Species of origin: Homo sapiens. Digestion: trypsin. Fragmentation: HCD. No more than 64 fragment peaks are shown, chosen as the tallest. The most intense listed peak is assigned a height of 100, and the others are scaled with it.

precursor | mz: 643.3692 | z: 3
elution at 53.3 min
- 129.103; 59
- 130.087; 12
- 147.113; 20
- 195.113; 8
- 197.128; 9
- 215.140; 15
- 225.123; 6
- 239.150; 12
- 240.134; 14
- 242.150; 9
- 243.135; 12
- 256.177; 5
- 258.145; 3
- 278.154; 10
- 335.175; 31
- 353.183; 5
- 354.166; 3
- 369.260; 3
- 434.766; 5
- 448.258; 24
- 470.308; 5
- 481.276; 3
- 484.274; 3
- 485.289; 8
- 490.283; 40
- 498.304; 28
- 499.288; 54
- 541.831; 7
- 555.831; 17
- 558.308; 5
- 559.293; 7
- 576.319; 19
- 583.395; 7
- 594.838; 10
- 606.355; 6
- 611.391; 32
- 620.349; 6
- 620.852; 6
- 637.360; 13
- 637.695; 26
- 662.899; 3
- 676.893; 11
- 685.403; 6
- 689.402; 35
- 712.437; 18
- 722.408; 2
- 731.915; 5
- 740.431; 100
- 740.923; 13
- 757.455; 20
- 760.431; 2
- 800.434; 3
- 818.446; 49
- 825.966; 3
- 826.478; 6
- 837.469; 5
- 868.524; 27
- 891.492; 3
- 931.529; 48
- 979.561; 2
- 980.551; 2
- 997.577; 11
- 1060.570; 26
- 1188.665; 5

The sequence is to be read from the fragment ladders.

For precursor m/z 643.3692 and charge 3+: neutral mass 1927.086 Da.

y ladder, read from the C-terminal end, beginning with water plus a proton (19.018):
y1 147.113: +128.095 = K
y2 278.154: +131.041 = M
y3 335.175: +57.021 = G
y4 448.258: +113.083 = L/I
y5 576.319: +128.061 = Q
y6 689.402: +113.083 = L/I
y7 818.446: +129.044 = E
y8 931.529: +113.083 = L/I
y9 1060.570: +129.041 = E
y10 1188.665: +128.095 = K
Taking the last y ion from MH+ leaves 739.43 = an unread stretch

Stepping through the b ions from the N-terminus, beginning from a proton (1.007):
b2 256.177: +255.170 = a gap consistent with R + V
b3 369.260: +113.083 = L/I
b4 498.304: +129.044 = E
b5 611.391: +113.087 = L/I
b6 740.431: +129.040 = E
b7 868.524: +128.093 = K
b8 997.577: +129.053 = E

These steps get as far as [255.170]LELEKELELQLGMK, leaving the gaps open. Leu and Ile weigh the same, so both are written L.

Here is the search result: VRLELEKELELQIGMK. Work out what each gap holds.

- VR: calculated 255.170, observed 255.170
The peptide's calculated mass is 1927.081 Da.

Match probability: 0.99
Annotated peaks: y1-H2O (129.103) | y1-NH3 (130.087) | y1 (147.113) | int LE-CO (215.140) | int LE-H2O (225.123) | b2-NH3 (239.150) | int EK-H2O (240.134) | int LQ (242.150) | int LE (243.135) | b2 (256.177) | int EK (258.145) | y2 (278.154) | y3 (335.175) | b3 (369.260) | b7 2+ (434.766) | y4 (448.258) | a4 (470.308) | b4-NH3 (481.276) | int LELQ (484.274) | b8-H2O 2+ (490.283) | b4 (498.304) | b8 2+ (499.288) | b9 2+ (555.831) | y14 3+ (558.308) | y5-NH3 (559.293) | y5 (576.319) | a5 (583.395) | y10 2+ (594.838) | b5 (611.391) | b10 2+ (620.349) | b10 2+ iso1 (620.852) | prec-H2O 3+ (637.360) | prec-NH3 3+ (637.695) | b11 2+ (676.893) | y6 (689.402) | a6 (712.437) | b12-H2O 2+ (731.915) | b6 (740.431) | b12 2+ (740.923) | y7-H2O (800.434) | y7 (818.446) | b7 (868.524) | b15 2+ (891.492) | y8 (931.529) | b8-H2O (979.561) | b8-NH3 (980.551) | b8 (997.577) | y9 (1060.570) | y10 (1188.665)